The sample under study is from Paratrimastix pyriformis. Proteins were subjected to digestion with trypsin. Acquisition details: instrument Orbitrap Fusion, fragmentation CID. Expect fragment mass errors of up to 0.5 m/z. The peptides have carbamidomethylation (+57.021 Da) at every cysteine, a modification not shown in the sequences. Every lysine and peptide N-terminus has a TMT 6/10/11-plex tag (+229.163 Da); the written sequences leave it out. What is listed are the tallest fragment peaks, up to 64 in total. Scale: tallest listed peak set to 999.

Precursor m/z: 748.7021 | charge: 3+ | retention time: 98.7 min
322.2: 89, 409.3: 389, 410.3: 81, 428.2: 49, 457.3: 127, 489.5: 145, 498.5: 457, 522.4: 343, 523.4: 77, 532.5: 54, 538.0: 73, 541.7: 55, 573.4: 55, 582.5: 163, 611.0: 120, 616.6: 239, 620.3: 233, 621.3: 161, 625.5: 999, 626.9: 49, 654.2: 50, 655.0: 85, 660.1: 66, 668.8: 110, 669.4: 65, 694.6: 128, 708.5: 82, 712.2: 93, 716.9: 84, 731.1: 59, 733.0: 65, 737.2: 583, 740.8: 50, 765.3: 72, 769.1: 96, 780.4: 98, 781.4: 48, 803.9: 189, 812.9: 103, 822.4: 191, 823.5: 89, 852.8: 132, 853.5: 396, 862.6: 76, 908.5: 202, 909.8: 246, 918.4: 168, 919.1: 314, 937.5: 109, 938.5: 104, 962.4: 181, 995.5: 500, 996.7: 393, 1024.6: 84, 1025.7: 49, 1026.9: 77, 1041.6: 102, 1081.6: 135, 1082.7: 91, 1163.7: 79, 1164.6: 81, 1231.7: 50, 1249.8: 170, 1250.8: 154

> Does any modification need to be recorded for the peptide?
Negative.

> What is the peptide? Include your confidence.
QVYCQSPAGSDGGSVLSFR
Confidence in the match: confident, 99%

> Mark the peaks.
322.2	y2
409.3	y3
410.3	y3+i
457.3	b2
498.5	b6(2+)
522.4	y4
523.4	y4+i
532.5	y11-H2O(2+)
541.7	y11(2+)
582.5	b8(2+)
611.0	b9(2+)
616.6	y13-H2O(2+)
620.3	b3
625.5	y13(2+)
654.2	b10(2+)
668.8	y14(2+)
708.5	y6
712.2	b11(2+)
733.0	y15(2+)
765.3	y7
769.1	b13(2+)
780.4	b4
781.4	b4+i
822.4	y8
823.5	y8+i
908.5	b5
909.8	b16-H2O(2+)
918.4	b16(2+)
937.5	y9
962.4	b17(2+)
995.5	b6
996.7	b6+i
1024.6	y10
1025.7	y10+i
1081.6	y11
1082.7	y11+i
1163.7	b8
1249.8	y13
1250.8	y13+i

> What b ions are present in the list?
b2, b3, b4, b5, b6, b8, b9, b10, b11, b13, b16 and b17.